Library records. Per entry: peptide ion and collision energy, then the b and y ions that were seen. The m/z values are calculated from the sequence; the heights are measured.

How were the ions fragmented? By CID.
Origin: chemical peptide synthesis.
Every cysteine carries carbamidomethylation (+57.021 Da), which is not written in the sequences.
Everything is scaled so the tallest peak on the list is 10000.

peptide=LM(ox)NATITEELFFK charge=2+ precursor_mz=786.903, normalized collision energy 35
261.127;1100 [b2]|294.181;1000 [y2]|375.170;800 [b3]|441.250;2100 [y3]|446.207;2500 [b4]|457.237;200 [y7^2+]|513.779;400 [y8^2+]|547.254;900 [b5]|
554.334;1500 [y4]|599.821;300 [y10^2+]|656.843;400 [y11^2+]|660.339;1400 [b6]|683.376;1700 [y5]|730.361;1700 [y12^2+]|761.386;500 [b7]|812.419;2000 [y6]|
890.429;300 [b8]|913.467;8999 [y7]|1019.471;500 [b9]|1026.551;5298 [y8]|1127.598;10000 [y9]|1132.555;900 [b10]|1198.635;2400 [y10]|1279.624;900 [b11]|
1312.678;9102 [y11]|1426.692;600 [b12]

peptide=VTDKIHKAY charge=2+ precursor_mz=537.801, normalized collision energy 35
182.081;600 [y1]|201.123;500 [b2]|253.118;1000 [y2]|316.150;300 [b3]|347.698;300 [b6^2+]|380.229;900 [y6^2+]|381.213;2400 [y3]|411.745;6001 [b7^2+]|
437.743;1600 [y7^2+]|444.245;600 [b4]|447.264;10000 [b8^2+]|488.267;3501 [y8^2+]|518.272;2200 [y4]|557.329;1300 [b5]|631.356;1400 [y5]|694.388;2400 [b6]|
759.451;1100 [y6]|822.483;2000 [b7]|874.478;1700 [y7]|893.520;200 [b8]|975.526;300 [y8]

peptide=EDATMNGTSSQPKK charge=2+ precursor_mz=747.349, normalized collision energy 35
245.077;200 [b2]|316.114;300 [b3]|372.261;4399 [y3]|417.162;700 [b4]|473.751;300 [y9^2+]|500.319;600 [y4]|539.271;800 [y10^2+]|548.202;600 [b5]|
587.351;1400 [y5]|589.795;2100 [y11^2+]|625.314;10000 [y12^2+]|662.245;800 [b6]|674.383;3601 [y6]|682.827;2300 [y13^2+]|719.266;300 [b7]|775.431;1400 [y7]|
820.314;300 [b8]|832.452;6802 [y8]|907.346;200 [b9]|946.495;6602 [y9]|994.378;400 [b10]|1077.536;3501 [y10]|1122.437;1300 [b11]|1178.583;700 [y11]|
1249.620;100 [y12]|1347.584;500 [b13]

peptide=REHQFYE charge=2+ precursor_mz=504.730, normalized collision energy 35
148.060;200 [y1]|276.138;2100 [b4^2+]|286.151;700 [b2]|311.124;5898 [y2]|349.672;9600 [b5^2+]|423.210;3401 [b3]|431.204;10000 [b6^2+]|458.192;900 [y3]|
551.268;3799 [b4]|586.251;700 [y4]|698.337;8799 [b5]|723.310;400 [y5]|861.400;1000 [b6]

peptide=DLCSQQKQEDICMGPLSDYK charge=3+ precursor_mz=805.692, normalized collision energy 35
310.176;833 [y2]|389.149;555 [b3]|390.200;278 [y7^2+]|425.203;695 [y3]|455.721;417 [y8^2+]|476.181;417 [b4]|494.729;278 [b8^2+]|512.235;1250 [y4]|
535.736;2084 [y9^2+]|559.251;972 [b9^2+]|592.278;555 [y10^2+]|604.240;417 [b5]|616.764;2361 [b10^2+]|625.319;278 [y5]|649.791;417 [y11^2+]|673.306;3889 [b11^2+]|
714.313;695 [y12^2+]|722.372;4307 [y6]|732.298;1805 [b6]|753.322;5000 [b12^2+]|778.342;8887 [y13^2+]|779.393;10000 [y7]|818.842;695 [b13^2+]|842.389;833 [y14^2+]|
847.353;3472 [b14^2+]|860.393;278 [b7]|895.879;417 [b15^2+]|906.419;555 [y15^2+]|910.434;4028 [y8]|952.421;972 [b16^2+]|970.448;417 [y16^2+]|988.452;417 [b8]|
995.937;833 [b17^2+]|1013.964;972 [y17^2+]|1053.450;1528 [b18^2+]|1070.464;4167 [y9]|1093.979;695 [y18^2+]|1117.494;555 [b9]|1134.982;695 [b19^2+]|1183.549;417 [y10]|
1232.521;555 [b10]|1298.576;555 [y11]|1345.605;1250 [b11]|1427.618;278 [y12]

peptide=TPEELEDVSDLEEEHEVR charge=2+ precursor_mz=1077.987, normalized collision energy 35
403.230;400 [y3]|457.193;500 [b4]|540.289;1700 [y4]|570.277;900 [b5]|669.331;1899 [y5]|671.318;300 [y11^2+]|699.320;800 [b6]|728.831;100 [y12^2+]|
793.352;200 [y13^2+]|798.374;2800 [y6]|814.346;2900 [b7]|849.894;700 [y14^2+]|913.415;1700 [b8]|914.416;2800 [y15^2+]|927.417;3101 [y7]|978.937;2500 [y16^2+]|
1000.447;300 [b9]|1027.464;600 [y17^2+]|1040.501;5000 [y8]|1115.474;1700 [b10]|1155.528;2700 [y9]|1228.558;500 [b11]|1242.560;10000 [y10]|1341.628;4700 [y11]|
1357.601;600 [b12]|1456.655;3899 [y12]|1486.643;400 [b13]|1585.698;2600 [y13]|1615.686;600 [b14]|1698.782;1000 [y14]|1752.745;500 [b15]|1827.824;300 [y15]|
1881.787;600 [b16]|1956.867;200 [y16]|1980.856;800 [b17]

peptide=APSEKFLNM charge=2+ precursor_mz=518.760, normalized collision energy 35
150.058;200 [y1]|169.097;700 [b2]|256.129;200 [b3]|264.101;1300 [y2]|377.185;200 [y3]|385.172;700 [b4]|387.213;200 [b7^2+]|434.715;700 [y7^2+]|
444.235;500 [b8^2+]|483.242;10000 [y8^2+]|524.254;100 [y4]|652.349;1000 [y5]|660.335;300 [b6]|773.419;2500 [b7]|781.391;600 [y6]|868.423;3501 [y7]|
887.462;1600 [b8]|965.476;100 [y8]

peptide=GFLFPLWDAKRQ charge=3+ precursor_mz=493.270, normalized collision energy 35
205.097;1300 [b2]|251.658;300 [y4^2+]|303.178;100 [y2]|309.172;200 [y5^2+]|318.181;1400 [b3]|402.212;300 [y6^2+]|431.272;600 [y3]|458.754;2800 [y7^2+]|
465.250;2000 [b4]|502.310;200 [y4]|507.280;6401 [y8^2+]|562.302;100 [b5]|580.814;7798 [y9^2+]|617.337;600 [y5]|637.356;10000 [y10^2+]|666.367;5898 [b11^2+]|
675.386;300 [b6]|803.416;200 [y6]